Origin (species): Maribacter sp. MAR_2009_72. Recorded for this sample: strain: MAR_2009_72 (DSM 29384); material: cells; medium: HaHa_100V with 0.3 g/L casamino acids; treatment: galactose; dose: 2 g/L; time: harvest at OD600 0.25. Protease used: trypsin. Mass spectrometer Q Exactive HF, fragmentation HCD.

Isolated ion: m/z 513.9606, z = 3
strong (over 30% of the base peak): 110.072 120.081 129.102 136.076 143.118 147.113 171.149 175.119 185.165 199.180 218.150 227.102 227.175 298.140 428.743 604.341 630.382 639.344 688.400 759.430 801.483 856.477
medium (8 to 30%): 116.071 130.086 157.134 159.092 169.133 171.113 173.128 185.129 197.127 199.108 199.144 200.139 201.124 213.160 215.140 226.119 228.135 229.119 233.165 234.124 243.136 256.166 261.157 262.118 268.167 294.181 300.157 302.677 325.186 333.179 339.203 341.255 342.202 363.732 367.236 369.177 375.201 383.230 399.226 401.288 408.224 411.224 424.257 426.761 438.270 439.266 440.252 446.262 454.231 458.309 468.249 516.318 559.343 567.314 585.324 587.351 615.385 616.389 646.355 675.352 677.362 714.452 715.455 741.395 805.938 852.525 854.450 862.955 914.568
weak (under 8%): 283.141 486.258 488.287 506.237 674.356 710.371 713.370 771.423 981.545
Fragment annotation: 147.113: y1 +K, 218.150: y2 +A, 333.179: y3 +D, 446.262: y4 +L, 559.343: y5 +I, 630.382: y6 +A, 759.430: y7 +E, 856.477: y8 +P, 428.743: y8(2+), 199.144: b2 +VV, 256.166: b3 +G, 585.324: b6 +IES, 129.102: y1-18, 130.086: y1-17, 200.139: y2-18, 201.124: y2-17, 567.314: b6-18, 171.149: a2, 298.140: int(PEA), 300.157: int(GIE), 342.202: int(ILD), 399.226: int(VGIE), 411.224: int(PEAI)
Peptide: VVGIESVPEAILDAK (prob. 99%)
Mods: none
Calculated mass: 1538.8556 Da
Matched intensity: 34%
Backbone bonds with an ion: 11 of 14
Residues whose order the peaks leave open: I4-S6
Probably mixed in: IVINKEELEEHVVDLLR, 4+, precursor 512.79. Ions: 175.119: y1, 213.160: b2, 401.288: y3, 516.318: y4, 615.385: y5, 714.452: y6